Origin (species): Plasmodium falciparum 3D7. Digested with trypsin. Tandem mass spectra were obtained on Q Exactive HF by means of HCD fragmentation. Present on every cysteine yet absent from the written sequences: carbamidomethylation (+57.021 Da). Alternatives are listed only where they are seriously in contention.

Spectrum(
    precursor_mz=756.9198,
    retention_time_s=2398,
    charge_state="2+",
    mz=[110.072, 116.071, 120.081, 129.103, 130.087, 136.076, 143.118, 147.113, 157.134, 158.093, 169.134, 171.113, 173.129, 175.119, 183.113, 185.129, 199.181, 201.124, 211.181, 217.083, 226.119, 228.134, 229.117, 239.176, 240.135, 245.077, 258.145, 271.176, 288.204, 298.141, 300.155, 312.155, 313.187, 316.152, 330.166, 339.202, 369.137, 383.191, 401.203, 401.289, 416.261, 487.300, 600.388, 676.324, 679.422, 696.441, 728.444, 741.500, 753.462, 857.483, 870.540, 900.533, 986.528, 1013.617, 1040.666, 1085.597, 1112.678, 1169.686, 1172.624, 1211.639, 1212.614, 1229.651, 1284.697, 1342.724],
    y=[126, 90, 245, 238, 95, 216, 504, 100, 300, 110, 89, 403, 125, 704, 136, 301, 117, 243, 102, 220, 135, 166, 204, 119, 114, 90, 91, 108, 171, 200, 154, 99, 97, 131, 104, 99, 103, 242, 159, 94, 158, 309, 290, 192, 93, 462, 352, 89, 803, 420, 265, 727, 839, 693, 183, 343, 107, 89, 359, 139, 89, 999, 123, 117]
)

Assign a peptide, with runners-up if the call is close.
IDDEGIENLILLR - very strong

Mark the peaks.
y1-NH3 at 158.09 | y1 at 175.12 | a2 at 201.12 | b2 at 229.12 | y2-NH3 at 271.18 | y2 at 288.20 | a3 at 316.15 | y3 at 401.29 | y6 at 741.50 | y7 at 870.54 | y9 at 1040.67 | y10 at 1169.69 | y11 at 1284.70